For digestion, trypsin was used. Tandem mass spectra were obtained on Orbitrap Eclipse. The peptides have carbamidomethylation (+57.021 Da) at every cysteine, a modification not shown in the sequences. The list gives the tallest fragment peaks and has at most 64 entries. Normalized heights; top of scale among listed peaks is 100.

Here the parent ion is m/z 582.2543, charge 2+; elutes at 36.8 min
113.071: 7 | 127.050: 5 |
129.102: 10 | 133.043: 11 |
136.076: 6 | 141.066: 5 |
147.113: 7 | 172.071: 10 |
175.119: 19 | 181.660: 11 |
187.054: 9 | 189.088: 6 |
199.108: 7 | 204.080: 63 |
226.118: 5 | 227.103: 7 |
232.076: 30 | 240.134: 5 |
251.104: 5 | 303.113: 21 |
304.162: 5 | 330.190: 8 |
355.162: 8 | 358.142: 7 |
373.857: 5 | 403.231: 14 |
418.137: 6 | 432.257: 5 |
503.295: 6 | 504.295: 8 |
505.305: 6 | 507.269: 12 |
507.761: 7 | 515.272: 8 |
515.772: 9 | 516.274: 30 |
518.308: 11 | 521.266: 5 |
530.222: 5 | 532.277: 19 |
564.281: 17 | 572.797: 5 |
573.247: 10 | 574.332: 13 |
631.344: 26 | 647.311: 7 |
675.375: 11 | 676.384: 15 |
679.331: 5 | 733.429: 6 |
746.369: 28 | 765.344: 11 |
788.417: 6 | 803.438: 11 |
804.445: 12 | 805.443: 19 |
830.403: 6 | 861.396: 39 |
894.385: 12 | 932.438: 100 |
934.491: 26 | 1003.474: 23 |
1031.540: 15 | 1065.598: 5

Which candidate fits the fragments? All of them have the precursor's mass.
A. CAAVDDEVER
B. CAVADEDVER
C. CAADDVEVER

C
Matches (b and y ions) = 10 for A, 7 for B and 12 for C.

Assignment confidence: 0.99
Peak assignments: 932.438 [y8] | 204.080 [a2] | 861.396 [y7] | 232.076 [b2] | 746.369 [y6] | 631.344 [y5] | 1003.474 [y9] | 303.113 [b3] | 175.119 [y1] | 532.277 [y4] | 403.231 [y3] | 133.043 [a1] | 573.247 [prec-H2O++] | 418.137 [b4] | 304.162 [y2]
Another precursor seems to contribute: MPEQTAAAVSR (2+), giving 358.142 [b3] | 432.257 [y4] | 503.295 [y5] | 574.332 [y6] | 675.375 [y7] | 803.438 [y8]